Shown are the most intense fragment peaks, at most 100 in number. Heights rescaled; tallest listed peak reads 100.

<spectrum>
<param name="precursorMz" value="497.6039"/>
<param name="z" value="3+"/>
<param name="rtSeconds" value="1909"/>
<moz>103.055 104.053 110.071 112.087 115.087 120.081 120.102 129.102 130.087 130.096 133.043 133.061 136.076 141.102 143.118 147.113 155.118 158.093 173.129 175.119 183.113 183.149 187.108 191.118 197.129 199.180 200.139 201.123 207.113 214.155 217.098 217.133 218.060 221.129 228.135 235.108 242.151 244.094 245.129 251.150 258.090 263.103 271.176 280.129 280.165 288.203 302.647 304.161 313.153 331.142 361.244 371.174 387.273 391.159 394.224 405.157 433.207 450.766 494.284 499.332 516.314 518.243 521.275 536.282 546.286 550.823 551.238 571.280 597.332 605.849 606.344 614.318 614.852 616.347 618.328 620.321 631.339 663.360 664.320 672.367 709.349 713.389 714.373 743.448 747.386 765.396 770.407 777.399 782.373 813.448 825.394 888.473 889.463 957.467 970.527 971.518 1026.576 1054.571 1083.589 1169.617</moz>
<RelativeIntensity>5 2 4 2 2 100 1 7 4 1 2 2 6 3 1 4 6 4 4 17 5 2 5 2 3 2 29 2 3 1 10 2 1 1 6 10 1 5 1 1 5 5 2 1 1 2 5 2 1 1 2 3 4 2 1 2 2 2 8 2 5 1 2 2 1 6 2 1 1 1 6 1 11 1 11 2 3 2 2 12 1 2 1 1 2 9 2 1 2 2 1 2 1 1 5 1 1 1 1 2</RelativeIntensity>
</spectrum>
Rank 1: FDQLSLRDEVLR (firm)
Mods: none | Chemical formula: C65H107N19O21 | Monoisotopic mass: 1489.7889 Da | Intensity explained: 53% | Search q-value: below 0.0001 | From protein: RNA helicase (EmuJ_000150000, A0A087VZF6) | Observed mass: 1489.790 Da
Fragment annotation:
ion	m/z
immonium F	120.08
y1	175.12
y11²⁺	672.37
y10²⁺	614.85
a2	235.11
y8²⁺	494.28
y9²⁺	550.82
y10-NH3²⁺	606.34
b2	263.10
y4	516.31
LS-H2O internal	183.11
DQ internal	244.09
y8-NH3	970.53
y3	387.27
LS-CO internal	173.13
y1-NH3	158.09
y5	631.34
y6-NH3	770.41
y2-NH3	271.18
LS internal	201.12
y7²⁺	450.77
y2	288.20
b3	391.16
immonium R-NH3	112.09
y11-H2O²⁺	663.36
b8-H2O	957.47
y5-NH3	614.32
y10-H2O²⁺	605.85
y6²⁺	394.22
QL-CO internal	214.16
QL internal	242.15
Likely interfering peptide: NIFPC[+57.0215]LTK, 2+, precursor 496.77. Ions: y1 147.11, b2 228.14, y3 361.24, y4 521.28, y5 618.33, y6 765.40

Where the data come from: Species sampled: Echinococcus multilocularis. The enzyme used for digestion was trypsin. Frag. method: HCD.